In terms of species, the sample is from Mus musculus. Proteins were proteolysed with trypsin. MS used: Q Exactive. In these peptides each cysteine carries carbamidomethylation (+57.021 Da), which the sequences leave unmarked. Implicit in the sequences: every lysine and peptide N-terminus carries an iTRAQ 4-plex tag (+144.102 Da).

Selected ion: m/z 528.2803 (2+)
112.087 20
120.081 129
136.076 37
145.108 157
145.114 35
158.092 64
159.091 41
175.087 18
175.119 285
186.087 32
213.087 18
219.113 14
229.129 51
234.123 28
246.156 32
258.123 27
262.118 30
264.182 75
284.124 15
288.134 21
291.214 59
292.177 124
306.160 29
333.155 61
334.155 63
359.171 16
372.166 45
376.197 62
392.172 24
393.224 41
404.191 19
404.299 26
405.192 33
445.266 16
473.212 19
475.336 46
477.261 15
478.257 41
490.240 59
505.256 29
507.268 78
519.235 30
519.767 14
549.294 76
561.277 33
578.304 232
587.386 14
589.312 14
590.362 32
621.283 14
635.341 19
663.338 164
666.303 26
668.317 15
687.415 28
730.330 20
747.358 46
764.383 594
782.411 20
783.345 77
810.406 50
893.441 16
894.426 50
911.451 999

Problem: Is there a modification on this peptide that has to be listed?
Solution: No reportable modification.

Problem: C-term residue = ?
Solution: R, arginine.

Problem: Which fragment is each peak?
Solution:
- y1+, 175.119
- y2+, 246.156
- y3+, 393.224
- y4+, 507.268
- y5+, 578.304
- y6+, 764.383
- b1+, 292.177
- b2+, 478.257
- b3+, 549.294
- b4+, 663.338
- b5+, 810.406
- y1-NH3+, 158.092
- y2-NH3+, 229.129
- y3-NH3+, 376.197
- y4-NH3+, 490.240
- y5-NH3+, 561.277
- y6-NH3+, 747.358
- a1+, 264.182
- a4+, 635.341
- a5+, 782.411
- p-NH3++, 519.767
- internal AN, 186.087
- internal FA, 219.113
- internal NF-CO, 234.123
- internal WA, 258.123
- internal NF, 262.118
- internal ANF, 333.155
- internal WAN, 372.166
- internal ANFA, 404.191
- internal WANF, 519.235
- Imm-R-NH3, 112.087
- Imm-F, 120.081
- Imm-W, 159.091
- tag ion, 145.108

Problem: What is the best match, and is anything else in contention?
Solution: FWANFAR, 99%